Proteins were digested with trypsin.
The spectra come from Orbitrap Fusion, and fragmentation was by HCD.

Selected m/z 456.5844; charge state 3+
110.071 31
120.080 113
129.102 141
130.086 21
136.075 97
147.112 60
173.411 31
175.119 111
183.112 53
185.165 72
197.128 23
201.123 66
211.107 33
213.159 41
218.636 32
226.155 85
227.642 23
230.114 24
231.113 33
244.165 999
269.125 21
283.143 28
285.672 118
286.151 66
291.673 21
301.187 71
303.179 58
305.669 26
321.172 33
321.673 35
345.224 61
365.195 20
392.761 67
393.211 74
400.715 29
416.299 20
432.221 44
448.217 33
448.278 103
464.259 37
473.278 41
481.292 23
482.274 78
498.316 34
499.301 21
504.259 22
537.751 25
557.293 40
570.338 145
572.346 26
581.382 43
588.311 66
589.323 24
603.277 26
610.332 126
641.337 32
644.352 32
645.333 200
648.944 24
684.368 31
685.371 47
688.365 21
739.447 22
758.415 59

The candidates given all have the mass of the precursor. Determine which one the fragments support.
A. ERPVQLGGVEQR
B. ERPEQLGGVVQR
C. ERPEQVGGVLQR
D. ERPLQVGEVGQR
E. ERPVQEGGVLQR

Option: A; peptide: ERPVQLGGVEQR.

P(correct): 99%
Fragment assignments:
* 645.333 = y6
* 610.332 = b5
* 175.119 = y1
* 482.274 = b4
* 588.311 = y5
* 286.151 = b2
* 758.415 = y7
* 303.179 = y2
* 432.221 = y3
* 464.259 = b4-H2O
* 305.669 = b5^2
* 481.292 = internal RPVQ
* 269.125 = b2-NH3
* 365.195 = b3-H2O